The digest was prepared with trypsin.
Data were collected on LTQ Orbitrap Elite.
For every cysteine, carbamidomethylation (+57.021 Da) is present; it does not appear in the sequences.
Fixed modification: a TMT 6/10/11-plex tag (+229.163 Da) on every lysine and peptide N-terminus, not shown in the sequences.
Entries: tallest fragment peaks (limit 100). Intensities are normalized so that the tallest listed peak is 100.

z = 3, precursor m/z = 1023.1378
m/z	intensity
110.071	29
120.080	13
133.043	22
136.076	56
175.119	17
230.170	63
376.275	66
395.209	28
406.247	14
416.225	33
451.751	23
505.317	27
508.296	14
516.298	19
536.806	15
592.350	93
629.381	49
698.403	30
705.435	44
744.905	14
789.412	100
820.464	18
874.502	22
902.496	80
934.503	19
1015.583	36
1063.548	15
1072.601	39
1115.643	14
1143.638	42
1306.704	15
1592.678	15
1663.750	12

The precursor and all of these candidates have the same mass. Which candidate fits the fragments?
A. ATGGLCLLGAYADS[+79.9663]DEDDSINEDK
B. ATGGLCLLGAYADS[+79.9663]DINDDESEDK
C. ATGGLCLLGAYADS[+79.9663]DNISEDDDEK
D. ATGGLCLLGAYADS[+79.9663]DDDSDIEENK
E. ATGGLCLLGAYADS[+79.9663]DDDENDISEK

E

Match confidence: 99%
Peak annotations: 133.043 Imm-C(cam) | 136.076 Imm-Y | 230.170 cleaved tag | 376.275 y1 | 505.317 y2 | 516.298 b4 | 592.350 y3 | 629.381 b5 | 705.435 y4 | 789.412 b6 | 820.464 y5 | 874.502 a7 | 902.496 b7 | 934.503 y6 | 1015.583 b8 | 1063.548 y7 | 1072.601 b9 | 1115.643 a10 | 1143.638 b10 | 1306.704 b11 | 1592.678 y12-H3PO4